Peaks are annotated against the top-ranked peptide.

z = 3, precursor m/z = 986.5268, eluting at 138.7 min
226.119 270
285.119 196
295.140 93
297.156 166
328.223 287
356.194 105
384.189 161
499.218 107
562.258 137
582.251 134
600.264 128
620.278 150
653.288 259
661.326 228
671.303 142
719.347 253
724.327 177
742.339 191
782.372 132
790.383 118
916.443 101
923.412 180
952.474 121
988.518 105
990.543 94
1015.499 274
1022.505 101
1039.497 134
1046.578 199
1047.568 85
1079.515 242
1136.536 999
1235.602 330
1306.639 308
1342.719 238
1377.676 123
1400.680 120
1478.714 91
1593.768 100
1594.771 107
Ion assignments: y5 = 562.258, y6 +V = 661.326, y8 +FD = 923.412, y9 +V = 1022.505, y10 +G = 1079.515, y11 +G = 1136.536, y12 +V = 1235.602, y13 +A = 1306.639, y14 +A = 1377.676, y15 +T = 1478.714, y16 +D = 1593.768, y16 isotope = 1594.771
Proposed peptides:
1. [Acetyl]-RLRLQKRGTGGVDTAAVGGVFDVSNADR (prob. 90%)
Mods: acetylation on the N-terminus
Formula: C124H209N43O41
Taxon: Homo sapiens
Order taken from the database: R1-V12, F21-D22, S24-R28

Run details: In terms of species, the sample is from Homo sapiens. The sample was digested using trypsin. Fragmentation technique: HCD.